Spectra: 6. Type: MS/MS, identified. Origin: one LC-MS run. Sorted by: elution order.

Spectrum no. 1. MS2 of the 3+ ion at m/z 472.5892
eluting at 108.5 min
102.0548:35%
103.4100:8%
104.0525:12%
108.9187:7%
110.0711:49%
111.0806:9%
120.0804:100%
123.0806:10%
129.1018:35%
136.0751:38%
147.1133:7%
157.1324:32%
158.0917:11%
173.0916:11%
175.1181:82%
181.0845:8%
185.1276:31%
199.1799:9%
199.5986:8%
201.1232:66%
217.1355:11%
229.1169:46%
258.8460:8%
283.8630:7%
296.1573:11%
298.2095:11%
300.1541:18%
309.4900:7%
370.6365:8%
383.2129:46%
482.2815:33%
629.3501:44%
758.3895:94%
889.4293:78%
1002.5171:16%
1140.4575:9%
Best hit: VEALLMEFVAHR at M+1 - confident
Molecular formula: C64H103N17O17S; Neutral mass: 1414.746 Da (M+1 peak)
Fragment assignments: imm(E) (102.0548) | imm(M) (104.0525) | imm(H) (110.0711) | imm(F) (120.0804) | int(AL-CO) (157.1324) | y1-NH3 (158.0917) | y1 (175.1181) | int(AL) (185.1276) | a2 (201.1232) | b2 (229.1169) | int(ALL) (298.2095) | b3 (300.1541) | y3 (383.2129) | y4 (482.2815) | y5 (629.3501) | y6 (758.3895) | y7 (889.4293) | y8 (1002.5171)

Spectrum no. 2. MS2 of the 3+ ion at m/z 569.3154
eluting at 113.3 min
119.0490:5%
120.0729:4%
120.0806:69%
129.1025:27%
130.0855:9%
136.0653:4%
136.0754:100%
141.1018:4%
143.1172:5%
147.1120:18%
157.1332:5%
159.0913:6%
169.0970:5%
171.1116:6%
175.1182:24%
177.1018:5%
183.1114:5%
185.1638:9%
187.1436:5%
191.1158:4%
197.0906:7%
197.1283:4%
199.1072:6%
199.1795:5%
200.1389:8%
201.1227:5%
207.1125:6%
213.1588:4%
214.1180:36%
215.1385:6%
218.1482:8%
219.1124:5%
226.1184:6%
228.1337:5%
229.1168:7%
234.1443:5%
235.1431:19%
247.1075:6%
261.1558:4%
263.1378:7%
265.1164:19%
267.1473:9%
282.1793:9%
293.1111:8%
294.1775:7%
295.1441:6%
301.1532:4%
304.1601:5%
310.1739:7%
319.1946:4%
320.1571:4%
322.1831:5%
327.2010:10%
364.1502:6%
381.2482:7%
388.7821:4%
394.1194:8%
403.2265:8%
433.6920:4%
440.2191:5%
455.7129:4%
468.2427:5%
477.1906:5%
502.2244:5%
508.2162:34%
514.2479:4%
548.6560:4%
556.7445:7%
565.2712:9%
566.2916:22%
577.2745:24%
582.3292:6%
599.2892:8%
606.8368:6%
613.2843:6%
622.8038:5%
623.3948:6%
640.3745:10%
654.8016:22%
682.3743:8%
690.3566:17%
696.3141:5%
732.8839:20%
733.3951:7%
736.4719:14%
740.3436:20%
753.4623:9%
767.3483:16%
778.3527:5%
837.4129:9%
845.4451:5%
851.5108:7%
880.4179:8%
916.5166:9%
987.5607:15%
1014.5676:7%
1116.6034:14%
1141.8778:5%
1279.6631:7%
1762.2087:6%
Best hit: VNLVYEAYIHALTAK at M+1 - confident
Molecular formula: C80H125N19O22; Protein match: Uncharacterized protein (MEDL_16650, A0A8S3QY86); Protein's organism: Mytilus edulis; Neutral mass: 1704.924 Da (M+1 peak)
Fragment assignments: y1-H2O (129.1025) | y1-NH3 (130.0855) | imm(Y) (136.0754) | y1 (147.1120) | b2-NH3 (197.0906) | y2-H2O (200.1389) | y2-NH3 (201.1227) | b2 (214.1180) | y2 (218.1482) | b3-NH3 (310.1739) | y3 (319.1946) | int(IHA) (322.1831) | b3 (327.2010) | int(YEA) (364.1502) | y6 (640.3745) | y7 (753.4623) | y8 (916.5166) | y9 (987.5607) | y10 (1116.6034) | y11 (1279.6631)

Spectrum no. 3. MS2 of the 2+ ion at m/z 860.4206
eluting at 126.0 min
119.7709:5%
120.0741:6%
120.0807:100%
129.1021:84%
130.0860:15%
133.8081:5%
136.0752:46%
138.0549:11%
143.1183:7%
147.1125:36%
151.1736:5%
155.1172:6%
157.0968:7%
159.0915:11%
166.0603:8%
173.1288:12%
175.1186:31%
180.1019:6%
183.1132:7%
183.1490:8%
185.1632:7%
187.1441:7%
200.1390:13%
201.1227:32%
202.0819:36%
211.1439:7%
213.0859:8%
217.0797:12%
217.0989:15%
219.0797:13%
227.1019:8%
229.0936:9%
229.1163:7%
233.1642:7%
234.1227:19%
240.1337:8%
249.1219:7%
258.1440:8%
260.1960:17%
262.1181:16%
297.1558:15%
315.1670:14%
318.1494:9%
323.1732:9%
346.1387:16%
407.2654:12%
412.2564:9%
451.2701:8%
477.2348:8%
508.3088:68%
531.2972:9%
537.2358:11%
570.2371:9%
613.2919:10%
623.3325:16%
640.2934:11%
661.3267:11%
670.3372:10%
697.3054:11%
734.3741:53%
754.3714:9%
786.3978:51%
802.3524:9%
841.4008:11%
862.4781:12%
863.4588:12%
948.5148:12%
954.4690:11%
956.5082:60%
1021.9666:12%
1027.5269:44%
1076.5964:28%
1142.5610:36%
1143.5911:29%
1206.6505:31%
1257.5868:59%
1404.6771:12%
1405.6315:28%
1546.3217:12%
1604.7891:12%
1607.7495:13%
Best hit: ISNFDDAGLYDTFLK at M+1 - confident
Molecular formula: C79H115N17O26; Neutral mass: 1718.827 Da (M+1 peak)
Fragment assignments: imm(F) (120.0807) | y1-H2O (129.1021) | y1-NH3 (130.0860) | imm(Y) (136.0752) | y1 (147.1125) | a2 (173.1288) | b2-H2O (183.1132) | b2 (201.1227) | int(SN) (202.0819) | int(DT) (217.0797) | int(NF-CO) (234.1227) | int(TF) (249.1219) | y2 (260.1960) | int(NF) (262.1181) | b3-H2O (297.1558) | b3 (315.1670) | y3 (407.2654) | int(DTFL) (477.2348) | y4 (508.3088) | y5 (623.3325) | y6 (786.3978) | b8-H2O (802.3524) | y8 (956.5082) | y9 (1027.5269) | y10 (1142.5610) | y11 (1257.5868) | y12 (1404.6771)

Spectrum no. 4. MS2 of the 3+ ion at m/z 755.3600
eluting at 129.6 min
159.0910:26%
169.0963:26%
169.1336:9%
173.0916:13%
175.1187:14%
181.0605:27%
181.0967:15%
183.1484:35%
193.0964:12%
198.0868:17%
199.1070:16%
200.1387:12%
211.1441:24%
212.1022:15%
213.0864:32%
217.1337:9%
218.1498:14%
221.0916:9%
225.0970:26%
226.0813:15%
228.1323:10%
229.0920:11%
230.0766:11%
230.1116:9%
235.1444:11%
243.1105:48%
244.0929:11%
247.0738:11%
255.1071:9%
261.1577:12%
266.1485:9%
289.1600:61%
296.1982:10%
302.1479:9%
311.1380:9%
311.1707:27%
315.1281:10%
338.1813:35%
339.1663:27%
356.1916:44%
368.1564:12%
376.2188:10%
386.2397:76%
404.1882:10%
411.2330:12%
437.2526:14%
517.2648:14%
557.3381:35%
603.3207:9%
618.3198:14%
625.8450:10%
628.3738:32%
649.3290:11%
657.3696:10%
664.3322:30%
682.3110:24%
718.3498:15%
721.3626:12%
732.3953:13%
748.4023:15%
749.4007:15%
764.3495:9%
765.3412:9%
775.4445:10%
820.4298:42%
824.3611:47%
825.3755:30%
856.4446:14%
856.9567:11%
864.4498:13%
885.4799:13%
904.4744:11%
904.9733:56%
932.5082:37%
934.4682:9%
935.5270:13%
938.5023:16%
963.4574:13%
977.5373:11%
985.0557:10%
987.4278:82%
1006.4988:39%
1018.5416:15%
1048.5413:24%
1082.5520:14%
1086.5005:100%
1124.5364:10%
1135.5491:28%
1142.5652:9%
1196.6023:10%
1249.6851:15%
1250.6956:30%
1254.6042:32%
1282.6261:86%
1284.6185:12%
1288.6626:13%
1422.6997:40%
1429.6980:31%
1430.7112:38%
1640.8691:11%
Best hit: GYFLNNASNPVVYC[Carbamidomethyl]FLDNR at M+1 - fairly confident
Molecular formula: C102H147N27O30S; Protein match: CCKAR (MEDL_14329, A0A8S3QRF8); Protein's organism: Mytilus edulis; Neutral mass: 2263.058 Da (M+1 peak)
Fragment assignments: y1 (175.1187) | a2 (193.0964) | b2 (221.0916) | y2 (289.1600) | int(NPV) (311.1707) | b3 (368.1564) | y3 (404.1882) | y4 (517.2648) | y5 (664.3322) | y6 (824.3611) | y7 (987.4278) | y8 (1086.5005) | y10 (1282.6261)

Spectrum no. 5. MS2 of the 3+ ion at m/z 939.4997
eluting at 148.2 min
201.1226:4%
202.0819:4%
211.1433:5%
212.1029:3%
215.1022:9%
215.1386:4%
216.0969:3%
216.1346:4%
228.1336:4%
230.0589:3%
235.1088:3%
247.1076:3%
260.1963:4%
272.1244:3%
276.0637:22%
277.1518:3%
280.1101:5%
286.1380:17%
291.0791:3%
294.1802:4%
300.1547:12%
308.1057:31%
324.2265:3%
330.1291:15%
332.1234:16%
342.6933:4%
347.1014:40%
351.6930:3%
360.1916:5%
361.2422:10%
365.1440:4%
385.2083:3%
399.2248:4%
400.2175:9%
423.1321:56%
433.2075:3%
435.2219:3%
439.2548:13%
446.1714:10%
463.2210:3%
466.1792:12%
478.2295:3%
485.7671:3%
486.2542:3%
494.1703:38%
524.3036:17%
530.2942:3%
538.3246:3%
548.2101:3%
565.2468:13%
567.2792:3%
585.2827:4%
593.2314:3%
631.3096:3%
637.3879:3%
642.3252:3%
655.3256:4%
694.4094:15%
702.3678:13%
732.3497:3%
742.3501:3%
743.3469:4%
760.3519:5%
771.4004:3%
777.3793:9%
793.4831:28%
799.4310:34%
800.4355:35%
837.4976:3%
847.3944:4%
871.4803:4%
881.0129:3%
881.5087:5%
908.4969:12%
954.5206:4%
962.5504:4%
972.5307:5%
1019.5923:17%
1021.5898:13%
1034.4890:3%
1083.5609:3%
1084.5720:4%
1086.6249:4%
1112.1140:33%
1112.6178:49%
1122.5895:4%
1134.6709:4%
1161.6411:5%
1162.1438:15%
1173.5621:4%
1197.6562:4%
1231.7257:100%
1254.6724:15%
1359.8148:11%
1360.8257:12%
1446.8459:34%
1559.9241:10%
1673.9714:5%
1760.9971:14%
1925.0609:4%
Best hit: FC[Carbamidomethyl]DAVGELYSNLSKPLLDVGLYTIK at M+1 - fairly confident
Molecular formula: C129H203N29O39S; Protein match: ABCD3 (MEDL_44810, A0A8S3TEX9); Protein's organism: Mytilus edulis; Neutral mass: 2815.477 Da (M+1 peak)
Fragment assignments: int(LS) (201.1226) | int(SN) (202.0819) | int(PL) (211.1433) | int(DV) (215.1022) | int(TI) (215.1386) | int(SK) (216.1346) | int(NL) (228.1336) | y2 (260.1963) | int(DVG) (272.1244) | int(C[Carbamidomethyl]D) (276.0637) | int(LY) (277.1518) | a2 (280.1101) | int(DAV) (286.1380) | int(GEL) (300.1547) | b2 (308.1057) | int(PLL) (324.2265) | int(C[Carbamidomethyl]DA) (347.1014) | y3 (361.2422) | int(YSN) (365.1440) | int(LDVG) (385.2083) | int(VGEL) (399.2248) | b3 (423.1321) | int(GLYT) (435.2219) | int(PLLD) (439.2548) | int(C[Carbamidomethyl]DAV) (446.1714) | int(LYSN) (478.2295) | b4 (494.1703) | y4 (524.3036) | int(PLLDV) (538.3246) | b5 (593.2314) | y5 (637.3879) | y6 (694.4094) | y7 (793.4831) | y15^2+ (837.4976) | y16^2+ (881.0129) | y16^2+ isotope (881.5087) | y8 (908.4969) | y17^2+ (962.5504) | y9 (1021.5898) | y20^2+ (1112.1140) | y20^2+ isotope (1112.6178) | y10 (1134.6709) | y21^2+ (1161.6411) | y21^2+ isotope (1162.1438) | y11 (1231.7257) | y23^2+ (1254.6724) | y12 (1359.8148) | y12 isotope (1360.8257) | y13 (1446.8459) | y14 (1559.9241) | y15 (1673.9714) | y16 (1760.9971)

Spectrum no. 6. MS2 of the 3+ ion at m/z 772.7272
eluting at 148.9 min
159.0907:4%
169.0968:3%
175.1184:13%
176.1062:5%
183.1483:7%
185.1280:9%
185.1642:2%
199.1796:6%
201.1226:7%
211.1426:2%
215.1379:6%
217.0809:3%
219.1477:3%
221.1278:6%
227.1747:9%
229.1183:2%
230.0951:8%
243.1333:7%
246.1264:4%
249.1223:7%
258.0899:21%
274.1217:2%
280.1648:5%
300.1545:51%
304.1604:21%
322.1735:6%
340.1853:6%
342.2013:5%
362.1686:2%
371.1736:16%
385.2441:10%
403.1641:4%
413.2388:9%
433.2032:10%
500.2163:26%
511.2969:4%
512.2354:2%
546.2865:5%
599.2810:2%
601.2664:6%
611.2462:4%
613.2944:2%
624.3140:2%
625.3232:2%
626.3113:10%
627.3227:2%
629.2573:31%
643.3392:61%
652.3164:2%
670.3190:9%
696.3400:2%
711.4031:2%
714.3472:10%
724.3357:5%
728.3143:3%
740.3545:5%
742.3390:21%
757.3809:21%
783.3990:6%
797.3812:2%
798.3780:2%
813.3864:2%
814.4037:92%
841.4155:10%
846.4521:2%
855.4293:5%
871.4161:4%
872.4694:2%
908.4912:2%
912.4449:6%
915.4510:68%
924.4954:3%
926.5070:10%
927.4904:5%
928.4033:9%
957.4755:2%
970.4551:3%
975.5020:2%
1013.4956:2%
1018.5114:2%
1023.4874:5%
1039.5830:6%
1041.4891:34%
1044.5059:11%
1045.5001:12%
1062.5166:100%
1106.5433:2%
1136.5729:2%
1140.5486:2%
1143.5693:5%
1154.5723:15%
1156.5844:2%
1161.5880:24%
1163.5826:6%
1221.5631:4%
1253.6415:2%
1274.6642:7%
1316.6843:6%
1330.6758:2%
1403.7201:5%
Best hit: LADLPC[Carbamidomethyl]LEELVFTGNPLEER at M+1 - confident
Molecular formula: C102H163N25O34S; Protein match: Dynein axonemal light chain 1 (MEDL_41695, A0A8S3TEB5); Protein's organism: Mytilus edulis; Neutral mass: 2315.160 Da (M+1 peak)
Fragment assignments: y1 (175.1184) | int(LP-CO) (183.1483) | b2 (185.1280) | int(DL-CO) (201.1226) | int(LP) (211.1426) | int(LE-CO) (215.1379) | int(FT-CO) (221.1278) | int(DL) (229.1183) | int(PC[Carbamidomethyl]-CO) (230.0951) | int(LE) (243.1333) | int(C[Carbamidomethyl]L-CO) (246.1264) | int(FT) (249.1223) | int(PC[Carbamidomethyl]) (258.0899) | int(C[Carbamidomethyl]L) (274.1217) | b3 (300.1545) | y2 (304.1604) | y5^2+ (322.1735) | int(PLE) (340.1853) | int(ELV) (342.2013) | int(LPC[Carbamidomethyl]) (371.1736) | a4 (385.2441) | int(C[Carbamidomethyl]LE) (403.1641) | b4 (413.2388) | y3 (433.2032) | int(PC[Carbamidomethyl]LE) (500.2163) | y4 (546.2865) | y5-H2O (625.3232) | y5-NH3 (626.3113) | int(PC[Carbamidomethyl]LEE) (629.2573) | y5 (643.3392) | b6-H2O (652.3164) | b6 (670.3190) | y6-NH3 (740.3545) | int(PC[Carbamidomethyl]LEEL) (742.3390) | y6 (757.3809) | b7 (783.3990) | y7-NH3 (797.3812) | y7-NH3 isotope (798.3780) | y7 (814.4037) | b8 (912.4449) | y8 (915.4510) | a9 (1013.4956) | b9-H2O (1023.4874) | b9 (1041.4891) | y9-H2O (1044.5059) | y9-NH3 (1045.5001) | y9 (1062.5166) | b10-H2O (1136.5729) | y10-H2O (1143.5693) | b10 (1154.5723) | y10 (1161.5880) | b11 (1253.6415) | y11 (1274.6642) | y12 (1403.7201)

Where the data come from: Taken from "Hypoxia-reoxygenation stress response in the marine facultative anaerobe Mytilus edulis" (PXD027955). Sample source (organism): Mytilus edulis. Proteins were subjected to digestion with trypsin. MS instrument: Q Exactive.